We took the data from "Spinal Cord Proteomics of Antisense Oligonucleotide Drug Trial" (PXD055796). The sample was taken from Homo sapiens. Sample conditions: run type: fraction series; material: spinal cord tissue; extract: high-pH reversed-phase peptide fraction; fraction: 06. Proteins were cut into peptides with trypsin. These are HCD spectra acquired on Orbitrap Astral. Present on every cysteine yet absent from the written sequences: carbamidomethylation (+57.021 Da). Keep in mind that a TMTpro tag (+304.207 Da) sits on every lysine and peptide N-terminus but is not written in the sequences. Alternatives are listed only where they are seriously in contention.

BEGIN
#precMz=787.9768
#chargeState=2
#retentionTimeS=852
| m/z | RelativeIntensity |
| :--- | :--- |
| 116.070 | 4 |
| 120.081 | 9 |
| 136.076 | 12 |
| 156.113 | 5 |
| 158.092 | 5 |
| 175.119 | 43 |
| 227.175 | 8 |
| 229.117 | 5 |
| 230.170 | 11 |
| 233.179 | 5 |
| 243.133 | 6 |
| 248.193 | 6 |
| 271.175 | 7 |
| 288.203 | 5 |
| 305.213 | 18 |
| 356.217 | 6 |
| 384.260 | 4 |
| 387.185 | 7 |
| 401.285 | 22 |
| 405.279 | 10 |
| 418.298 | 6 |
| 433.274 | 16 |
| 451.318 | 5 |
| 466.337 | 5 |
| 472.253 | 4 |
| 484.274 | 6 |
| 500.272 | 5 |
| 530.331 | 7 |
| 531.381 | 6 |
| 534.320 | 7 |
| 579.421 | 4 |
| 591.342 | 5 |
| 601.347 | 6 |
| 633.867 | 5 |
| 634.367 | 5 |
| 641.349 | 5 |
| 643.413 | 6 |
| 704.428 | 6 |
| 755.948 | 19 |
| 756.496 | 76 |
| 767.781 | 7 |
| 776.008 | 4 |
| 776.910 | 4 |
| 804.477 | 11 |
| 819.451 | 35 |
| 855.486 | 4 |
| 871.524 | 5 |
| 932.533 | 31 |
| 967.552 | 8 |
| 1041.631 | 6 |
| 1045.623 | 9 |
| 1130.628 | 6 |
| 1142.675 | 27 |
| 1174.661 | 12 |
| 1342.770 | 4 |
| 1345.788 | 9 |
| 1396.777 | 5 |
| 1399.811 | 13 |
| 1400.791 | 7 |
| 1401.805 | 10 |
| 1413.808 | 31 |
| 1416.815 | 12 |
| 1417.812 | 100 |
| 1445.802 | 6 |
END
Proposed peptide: QTGLDLLEILR
How sure: secure
Also possible: none
Formula: C64[13C]7H124N16[15N]2O21
Explained intensity: 51%
Bonds covered: 10 of 10
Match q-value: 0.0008
From protein: 2',3'-cyclic-nucleotide 3'-phosphodiesterase (CNP, P09543)
Taxon: Homo sapiens
Specificity: one end was not made by the enzyme
Order taken from the database: none
Fragment assignments:
| m/z | ion |
|---|---|
| 158.092 | y1-NH3 |
| 175.119 | y1 |
| 227.175 | internal LL |
| 229.117 | internal LD |
| 243.133 | internal LE |
| 271.175 | y2-NH3 |
| 288.203 | y2 |
| 305.213 | cleaved tag |
| 356.217 | internal LLE |
| 384.260 | y3-NH3 |
| 387.185 | internal TGLD |
| 401.285 | y3 |
| 405.279 | a1 |
| 433.274 | b1 |
| 530.331 | y4 |
| 534.320 | b2 |
| 591.342 | b3 |
| 643.413 | y5 |
| 704.428 | b4 |
| 756.496 | y6 |
| 819.451 | b5 |
| 871.524 | y7 |
| 932.533 | b6 |
| 1041.631 | y9 |
| 1045.623 | b7 |
| 1142.675 | y10 |
| 1174.661 | b8 |